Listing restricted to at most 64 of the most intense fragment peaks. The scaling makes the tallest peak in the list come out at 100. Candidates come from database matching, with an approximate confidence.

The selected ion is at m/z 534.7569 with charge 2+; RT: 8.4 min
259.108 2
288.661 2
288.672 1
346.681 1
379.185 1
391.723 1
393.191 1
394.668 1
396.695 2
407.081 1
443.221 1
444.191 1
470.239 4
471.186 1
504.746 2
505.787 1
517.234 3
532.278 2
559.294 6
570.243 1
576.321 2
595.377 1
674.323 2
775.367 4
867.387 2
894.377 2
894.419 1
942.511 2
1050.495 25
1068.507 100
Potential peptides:
  EFTDSTGRR: 90%
Molecular formula: C43H69N15O17
Theoretical neutral mass: 1067.4996 Da
Mass error: -0.3 ppm
Explained intensity: 70%
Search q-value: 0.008
Protein match: NYN domain-containing protein (BruAb1_0666, Q57E93)
Residues: 82-90
Ion assignments:
b2-18	259.108
y5^2	288.661
y7^2	396.695
y8^2	470.239
y5-17	559.294
y5	576.321
y6-17	674.323
y7-17	775.367
p	1068.507

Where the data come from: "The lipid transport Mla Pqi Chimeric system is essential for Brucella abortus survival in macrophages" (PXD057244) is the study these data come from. Species sampled: Brucella abortus. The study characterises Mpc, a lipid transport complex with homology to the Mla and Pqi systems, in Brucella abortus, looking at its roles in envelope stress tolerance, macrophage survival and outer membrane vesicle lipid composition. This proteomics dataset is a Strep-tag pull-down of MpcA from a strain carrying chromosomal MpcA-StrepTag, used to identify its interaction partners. The proteins had been digested by trypsin. Instrument | timsTOF Pro.